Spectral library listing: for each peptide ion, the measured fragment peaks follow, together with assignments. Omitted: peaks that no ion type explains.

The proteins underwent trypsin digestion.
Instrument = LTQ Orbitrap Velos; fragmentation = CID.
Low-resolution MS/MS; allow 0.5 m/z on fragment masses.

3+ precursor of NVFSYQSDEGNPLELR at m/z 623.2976
Mz:214.06; height:5; ion:b2
Mz:288.21; height:13; ion:y2
Mz:314.29; height:32; ion:y5^2+
Mz:361.20; height:8; ion:b3
Mz:417.30; height:13; ion:y3
Mz:448.26; height:6; ion:b4
Mz:521.86; height:6; ion:y9^2+
Mz:530.29; height:9; ion:y4
Mz:535.87; height:9; ion:b9^2+
Mz:565.47; height:23; ion:y10^2+
Mz:611.22; height:16; ion:b5
Mz:627.45; height:7; ion:y5
Mz:669.78; height:5; ion:b12^2+
Mz:726.60; height:9; ion:b13^2+
Mz:739.34; height:21; ion:b6
Mz:740.36; height:9; ion:b6 isotope
Mz:741.49; height:9; ion:y6
Mz:754.54; height:18; ion:y13^2+
Mz:791.18; height:14; ion:b14^2+
Mz:798.50; height:21; ion:y7
Mz:799.53; height:7; ion:y7 isotope
Mz:819.24; height:35; ion:y14-H2O^2+ or y14-NH3^2+
Mz:828.17; height:100; ion:y14^2+
Mz:927.57; height:7; ion:y8
Mz:941.46; height:5; ion:b8
Mz:1070.48; height:6; ion:b9
Mz:1241.58; height:11; ion:b11
Mz:1242.57; height:8; ion:b11 isotope
Conf.: 99%

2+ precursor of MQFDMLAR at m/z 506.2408
Mz:243.04; height:9; ion:b2-NH3
Mz:246.08; height:3; ion:y2
Mz:260.04; height:29; ion:b2
Mz:359.19; height:3; ion:y3
Mz:407.14; height:6; ion:b3
Mz:431.86; height:5; ion:y7-H2O^2+
Mz:440.75; height:9; ion:y7^2+
Mz:522.19; height:2; ion:b4
Mz:605.30; height:16; ion:y5
Mz:606.29; height:3; ion:y5 isotope
Mz:752.42; height:100; ion:y6
Mz:753.38; height:24; ion:y6 isotope
Mz:766.44; height:2; ion:b6
Mz:880.54; height:8; ion:y7
Mz:881.51; height:2; ion:y7 isotope
Conf.: 99%

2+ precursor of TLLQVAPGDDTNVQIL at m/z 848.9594
Mz:555.44; height:15; ion:b5
Mz:608.49; height:7; ion:b6-H2O
Mz:626.39; height:42; ion:b6
Mz:895.43; height:2; ion:b9
Mz:1053.67; height:4; ion:y10-H2O
Mz:1054.73; height:2; ion:y10-H2O isotope
Mz:1071.58; height:100; ion:y10
Mz:1142.58; height:53; ion:y11
Mz:1241.62; height:3; ion:y12
Mz:1324.81; height:15; ion:b13
Mz:1369.70; height:6; ion:y13
Mz:1452.77; height:11; ion:b14
Conf.: 99%